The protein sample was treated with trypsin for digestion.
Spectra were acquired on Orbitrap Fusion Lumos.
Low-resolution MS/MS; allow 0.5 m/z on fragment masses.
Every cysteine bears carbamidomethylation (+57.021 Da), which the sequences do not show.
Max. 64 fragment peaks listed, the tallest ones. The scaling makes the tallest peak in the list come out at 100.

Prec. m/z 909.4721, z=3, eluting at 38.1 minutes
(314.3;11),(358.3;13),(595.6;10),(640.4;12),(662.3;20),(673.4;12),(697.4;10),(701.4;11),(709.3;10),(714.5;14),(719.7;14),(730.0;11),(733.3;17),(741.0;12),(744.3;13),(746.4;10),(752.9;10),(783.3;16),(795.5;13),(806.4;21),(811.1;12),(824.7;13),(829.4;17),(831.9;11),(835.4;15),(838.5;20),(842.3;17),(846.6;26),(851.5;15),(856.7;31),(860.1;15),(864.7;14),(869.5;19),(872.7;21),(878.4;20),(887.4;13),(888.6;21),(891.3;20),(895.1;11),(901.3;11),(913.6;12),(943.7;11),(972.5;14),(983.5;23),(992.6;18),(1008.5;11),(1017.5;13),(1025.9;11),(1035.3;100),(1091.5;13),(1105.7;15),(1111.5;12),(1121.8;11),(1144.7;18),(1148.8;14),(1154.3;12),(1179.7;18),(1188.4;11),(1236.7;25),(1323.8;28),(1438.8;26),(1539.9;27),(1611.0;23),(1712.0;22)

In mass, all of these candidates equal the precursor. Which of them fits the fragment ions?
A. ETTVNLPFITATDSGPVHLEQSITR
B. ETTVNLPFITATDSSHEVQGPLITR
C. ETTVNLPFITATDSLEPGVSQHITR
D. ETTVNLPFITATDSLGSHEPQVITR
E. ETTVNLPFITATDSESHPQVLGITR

A, which is ETTVNLPFITATDSGPVHLEQSITR.

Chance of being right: 0.99
Explained peaks:
314.3 → b_3-H2O
640.4 → b_6-H2O
662.3 → y_12 2+
733.3 → y_6
846.6 → y_7
856.7 → y_16 2+
872.7 → b_17 2+
983.5 → y_8
1035.3 → y_19 2+
1091.5 → y_20 2+
1148.8 → y_21 2+
1179.7 → y_10
1236.7 → y_11
1323.8 → y_12
1438.8 → y_13
1539.9 → y_14
1611.0 → y_15
1712.0 → y_16